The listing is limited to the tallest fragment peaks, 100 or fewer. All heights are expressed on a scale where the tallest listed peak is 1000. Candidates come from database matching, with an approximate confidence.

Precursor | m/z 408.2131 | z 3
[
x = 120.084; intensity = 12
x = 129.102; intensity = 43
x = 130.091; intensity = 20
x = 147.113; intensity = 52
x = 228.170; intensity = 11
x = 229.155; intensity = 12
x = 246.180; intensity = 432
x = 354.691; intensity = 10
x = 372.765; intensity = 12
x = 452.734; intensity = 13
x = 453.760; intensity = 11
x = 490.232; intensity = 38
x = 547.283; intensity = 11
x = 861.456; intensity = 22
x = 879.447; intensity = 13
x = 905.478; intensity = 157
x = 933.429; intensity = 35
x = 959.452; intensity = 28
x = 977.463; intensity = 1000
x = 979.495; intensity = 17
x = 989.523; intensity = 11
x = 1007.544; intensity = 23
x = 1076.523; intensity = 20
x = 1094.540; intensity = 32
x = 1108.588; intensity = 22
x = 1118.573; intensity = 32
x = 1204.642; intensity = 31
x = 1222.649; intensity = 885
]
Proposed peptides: no reliable match
Precursor neutral mass: 1221.617 Da

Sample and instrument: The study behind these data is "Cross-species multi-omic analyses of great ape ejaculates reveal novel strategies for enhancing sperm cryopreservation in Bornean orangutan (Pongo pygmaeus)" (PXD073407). Species in the dataset: Pan troglodytes and Pongo pygmaeus. Experimental condition: material: seminal plasma. enzyme=trypsin. Mass spectrometer used: Orbitrap Fusion.